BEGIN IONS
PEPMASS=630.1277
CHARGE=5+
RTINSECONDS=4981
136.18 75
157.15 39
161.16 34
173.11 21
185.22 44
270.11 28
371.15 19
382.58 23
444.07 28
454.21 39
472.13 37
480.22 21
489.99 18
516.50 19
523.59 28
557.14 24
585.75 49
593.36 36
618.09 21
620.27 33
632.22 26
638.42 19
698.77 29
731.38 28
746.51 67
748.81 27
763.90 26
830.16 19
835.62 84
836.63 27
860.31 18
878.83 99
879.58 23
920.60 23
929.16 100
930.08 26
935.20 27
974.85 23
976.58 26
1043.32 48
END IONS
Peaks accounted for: y4+ 516.50, y8+ 974.85, y15+++ 557.14, y16++ 878.83, y17++ 929.16, y19++ 1043.32, b2+ 185.22, b4+ 371.15, b6+ 585.75, b7+ 698.77, a2+ 157.15, Imm-Y 136.18
ID: ALADTIISGGYDITSGGTDNHLMLVDLQKK [fairly confident]
Formula: C136H224N36O47S; Precursor error: +1.8 ppm; Intensity explained: 41%; Backbone bonds with an ion: 10 of 29; From protein: Serine hydroxymethyltransferase (glyA, A9VYW6); Protein's organism: Methylorubrum extorquens; Observed mass: 3145.602 Da

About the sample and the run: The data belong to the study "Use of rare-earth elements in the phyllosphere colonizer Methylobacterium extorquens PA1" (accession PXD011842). This one is from Methylorubrum extorquens PA1. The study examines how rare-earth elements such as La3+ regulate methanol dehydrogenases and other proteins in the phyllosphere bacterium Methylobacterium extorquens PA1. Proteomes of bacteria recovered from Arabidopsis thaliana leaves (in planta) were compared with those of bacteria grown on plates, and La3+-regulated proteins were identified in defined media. The sample: strain: PA1; material: bacterial cells. Protein digestion was performed with trypsin. Tandem mass spectra were obtained on Orbitrap Fusion by means of HCD fragmentation. MS2 resolution: low (0.5 m/z tolerance).